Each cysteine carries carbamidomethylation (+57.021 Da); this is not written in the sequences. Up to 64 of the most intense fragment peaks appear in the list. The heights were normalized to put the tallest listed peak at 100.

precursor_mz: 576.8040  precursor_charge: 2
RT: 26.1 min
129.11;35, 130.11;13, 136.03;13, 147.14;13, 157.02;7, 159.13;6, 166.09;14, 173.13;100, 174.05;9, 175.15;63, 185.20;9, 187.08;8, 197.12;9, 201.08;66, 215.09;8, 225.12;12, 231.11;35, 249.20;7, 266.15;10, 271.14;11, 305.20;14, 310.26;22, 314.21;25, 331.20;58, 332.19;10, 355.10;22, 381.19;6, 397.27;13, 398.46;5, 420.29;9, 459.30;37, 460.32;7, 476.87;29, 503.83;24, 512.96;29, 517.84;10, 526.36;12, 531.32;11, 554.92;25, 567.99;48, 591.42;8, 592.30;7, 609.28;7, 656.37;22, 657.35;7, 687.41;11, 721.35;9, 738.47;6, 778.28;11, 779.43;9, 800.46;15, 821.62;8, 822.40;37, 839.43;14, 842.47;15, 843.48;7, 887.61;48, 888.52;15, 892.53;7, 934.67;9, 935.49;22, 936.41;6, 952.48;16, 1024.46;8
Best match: TVITEYDRR 0.99
Modifications: none; Formula: C49H81N15O17; Monoisotopic mass: 1151.5935 Da; Mass error: -0.0 ppm; Bond coverage: 6 of 8; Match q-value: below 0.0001; Protein's organism: Mycolicibacterium smegmatis; Residues whose order the peaks leave open: T1-V2, Y6-D7
Fragment matches:
- 173.13: a2
- 201.08: b2
- 175.15: y1
- 331.20: y2
- 567.99: precursor-H2O^2+
- 822.40: b7
- 476.87: y7^2+
- 314.21: b3
- 935.49: y7-NH3
- 952.48: y7
- 305.20: y4^2+
- 839.43: y6
- 397.27: b4-H2O
- 136.03: imm Y
- 526.36: y8^2+ or b5-H2O
- 420.29: y6^2+
- 721.35: y5-NH3
- 609.28: y4
- 157.02: y1-H2O
- 738.47: y5
- 936.41: y7-NH3 isotope

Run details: Material from Mycolicibacterium smegmatis was analysed. Recorded for this sample: material: whole cells; medium: Middlebrook 7H9; time: mid-exponential phase (OD600 0.8); genotype: wild type. Enzymatic digestion was performed using trypsin. Source instrument: Orbitrap Fusion. Low-resolution MS/MS; allow 0.5 m/z on fragment masses.